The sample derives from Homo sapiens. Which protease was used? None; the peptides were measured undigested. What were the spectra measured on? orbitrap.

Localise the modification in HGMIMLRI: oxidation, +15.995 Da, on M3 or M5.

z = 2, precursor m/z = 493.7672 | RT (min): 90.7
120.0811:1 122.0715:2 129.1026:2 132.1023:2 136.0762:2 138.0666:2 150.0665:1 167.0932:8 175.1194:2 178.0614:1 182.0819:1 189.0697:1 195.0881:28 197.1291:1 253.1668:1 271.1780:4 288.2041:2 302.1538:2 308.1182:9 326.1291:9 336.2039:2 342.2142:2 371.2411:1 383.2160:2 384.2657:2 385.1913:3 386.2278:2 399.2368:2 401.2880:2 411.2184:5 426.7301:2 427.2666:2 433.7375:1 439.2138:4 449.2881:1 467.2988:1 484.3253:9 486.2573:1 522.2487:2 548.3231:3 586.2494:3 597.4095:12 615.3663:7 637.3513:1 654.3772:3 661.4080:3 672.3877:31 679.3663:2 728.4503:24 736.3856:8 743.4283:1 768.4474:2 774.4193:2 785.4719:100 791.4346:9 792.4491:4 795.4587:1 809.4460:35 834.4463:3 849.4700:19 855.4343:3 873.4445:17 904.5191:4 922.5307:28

The site is M5: HGMIM(ox)LRI. Supporting ion data: b3 at 326.1291, b4 at 439.2138 and y5 at 661.4080. Fit: M5, not M3.

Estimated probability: 99%
Matched peaks:
m/z 132.1023: y1
m/z 288.2041: y2
m/z 401.2880: y3
m/z 548.3231: y4
m/z 661.4080: y5
m/z 792.4491: y6
m/z 849.4700: y7
m/z 195.0881: b2
m/z 326.1291: b3
m/z 439.2138: b4
m/z 586.2494: b5
m/z 855.4343: b7
m/z 271.1780: y2-NH3
m/z 384.2657: y3-NH3
m/z 484.3253: y4-CH4SO
m/z 597.4095: y5-CH4SO
m/z 728.4503: y6-CH4SO
m/z 785.4719: y7-CH4SO
m/z 308.1182: b3-H2O
m/z 522.2487: b5-CH4SO
m/z 791.4346: b7-CH4SO
m/z 167.0932: a2
m/z 411.2184: a4
m/z 302.1538: int. GMI